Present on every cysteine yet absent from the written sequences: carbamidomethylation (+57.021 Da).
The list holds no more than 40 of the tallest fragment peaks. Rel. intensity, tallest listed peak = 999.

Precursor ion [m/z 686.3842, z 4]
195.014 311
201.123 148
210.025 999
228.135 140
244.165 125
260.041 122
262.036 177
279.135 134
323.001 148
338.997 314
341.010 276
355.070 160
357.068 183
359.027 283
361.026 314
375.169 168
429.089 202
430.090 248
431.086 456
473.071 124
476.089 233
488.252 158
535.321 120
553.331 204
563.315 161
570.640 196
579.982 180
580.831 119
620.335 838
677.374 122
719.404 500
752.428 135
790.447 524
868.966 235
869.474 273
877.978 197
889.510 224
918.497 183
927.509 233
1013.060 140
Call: GGIM(+15.99)LPEKSQGKVLQATVVAVGSGSKGK
How sure: 90%
Modified residues: oxidation on M4
Calculated monoisotopic mass: 2741.5109 Da
Explained intensity: 42%
Backbone bonds with an ion: 10 of 27
Taxon: Homo sapiens
Stretches of unproven order: G1-I3, P6-Q15, A16-T17, S23-K28
What each peak is: [(620.335, "y7"), (790.447, "y9"), (719.404, "y8"), (869.474, "b17-18^2 iso1"), (868.966, "b17-18^2"), (927.509, "b18^2"), (889.510, "y10"), (877.978, "b17^2"), (918.497, "b18-18^2"), (375.169, "b4"), (563.315, "y6"), (488.252, "b5"), (201.123, "internal TV"), (228.135, "b3"), (752.428, "y23^3"), (580.831, "y13^2")]

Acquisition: The study's record names Homo sapiens and Mus musculus. Proteins were digested with trypsin. The measurements were made on Q Exactive.